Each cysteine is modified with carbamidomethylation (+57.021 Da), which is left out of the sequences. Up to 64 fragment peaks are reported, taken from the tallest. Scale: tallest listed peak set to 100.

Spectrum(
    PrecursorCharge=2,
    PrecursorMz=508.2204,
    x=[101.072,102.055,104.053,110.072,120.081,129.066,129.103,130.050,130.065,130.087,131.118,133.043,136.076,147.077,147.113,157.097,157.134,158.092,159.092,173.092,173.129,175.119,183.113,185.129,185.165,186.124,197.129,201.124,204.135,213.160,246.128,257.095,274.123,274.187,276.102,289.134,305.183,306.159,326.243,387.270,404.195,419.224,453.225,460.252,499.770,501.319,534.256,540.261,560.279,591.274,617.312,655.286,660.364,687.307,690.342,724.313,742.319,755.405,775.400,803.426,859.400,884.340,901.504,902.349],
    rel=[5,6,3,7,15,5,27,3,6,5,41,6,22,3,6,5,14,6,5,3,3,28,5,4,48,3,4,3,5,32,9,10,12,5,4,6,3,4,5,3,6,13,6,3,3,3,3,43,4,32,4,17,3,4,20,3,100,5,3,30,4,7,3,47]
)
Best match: LCSDSFMR
Estimated confidence: secure
Molecular formula: C41H66N12O14S2
Monoisotopic mass: 1014.4263 Da
Intensity explained: 41%
Cleavages seen: 7 of 7
Organism: Trypanosoma brucei
Order taken from the database: none
Peak labels:
175.12  y1
306.16  y2
453.23  y3
540.26  y4
655.29  y5
742.32  y6
902.35  y7
274.12  b2
158.09  y1-NH3
289.13  y2-NH3
724.31  y6-H2O
884.34  y7-H2O
246.13  a2
104.05  immonium M
120.08  immonium F
133.04  immonium C(cam)

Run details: The sample was obtained from Trypanosoma brucei. Recorded for this sample: material: cells; time: bloodstream form. The digestion used trypsin. Measurements were performed with Q Exactive as the instrument. Fragment m/z values are singly charged equivalents where a charge could be assigned, and as recorded otherwise.